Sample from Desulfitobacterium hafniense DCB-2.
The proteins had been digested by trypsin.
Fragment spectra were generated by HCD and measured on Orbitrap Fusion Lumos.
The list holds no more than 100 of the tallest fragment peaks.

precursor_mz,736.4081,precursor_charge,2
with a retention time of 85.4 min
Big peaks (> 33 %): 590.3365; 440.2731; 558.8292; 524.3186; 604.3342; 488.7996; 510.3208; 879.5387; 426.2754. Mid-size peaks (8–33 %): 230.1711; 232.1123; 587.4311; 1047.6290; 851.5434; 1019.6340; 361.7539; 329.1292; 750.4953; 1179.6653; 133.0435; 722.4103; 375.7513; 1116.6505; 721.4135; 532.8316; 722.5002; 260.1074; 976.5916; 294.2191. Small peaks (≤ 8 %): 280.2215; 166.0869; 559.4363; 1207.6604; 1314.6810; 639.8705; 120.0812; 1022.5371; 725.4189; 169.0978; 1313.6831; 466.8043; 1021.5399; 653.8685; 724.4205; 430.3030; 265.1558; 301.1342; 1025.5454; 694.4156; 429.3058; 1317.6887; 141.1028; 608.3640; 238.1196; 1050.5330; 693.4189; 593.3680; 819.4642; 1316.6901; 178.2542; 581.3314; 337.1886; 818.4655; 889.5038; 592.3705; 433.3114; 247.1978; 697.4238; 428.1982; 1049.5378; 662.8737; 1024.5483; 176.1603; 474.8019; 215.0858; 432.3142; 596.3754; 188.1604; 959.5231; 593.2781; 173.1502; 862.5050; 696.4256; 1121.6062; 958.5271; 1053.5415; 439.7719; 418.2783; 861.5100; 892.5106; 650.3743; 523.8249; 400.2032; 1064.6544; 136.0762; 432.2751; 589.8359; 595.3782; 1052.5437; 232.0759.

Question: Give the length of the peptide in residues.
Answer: Its length is 8 residues.

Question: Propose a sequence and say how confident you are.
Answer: [TMT6plex]-K[TMT6plex]YEPAC[Carbamidomethyl]VF (0.99)

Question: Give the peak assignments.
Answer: y1 at 166.0869, y2 at 265.1558, y5 at 593.2781, b1 at 587.4311, b2 at 750.4953, b3 at 879.5387, b4 at 976.5916, b4²⁺ at 488.7996, b5 at 1047.6290, b5²⁺ at 524.3186, b6 at 1207.6604, b6²⁺ at 604.3342, b7²⁺ at 653.8685, b3-NH3 at 862.5050, a1 at 559.4363, a2 at 722.5002, a3 at 851.5434, a5 at 1019.6340, a6 at 1179.6653, PAC[Carbamidomethyl] internal at 329.1292, PAC[Carbamidomethyl]V internal at 428.1982, Imm-F at 120.0812, Imm-C(cam) at 133.0435, Imm-Y at 136.0762, tag ion at 230.1711

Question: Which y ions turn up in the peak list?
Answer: y1, y2 and y5.

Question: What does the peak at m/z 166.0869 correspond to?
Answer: At m/z 166.0869: y1, corresponding to the last residue (F), charge 1+.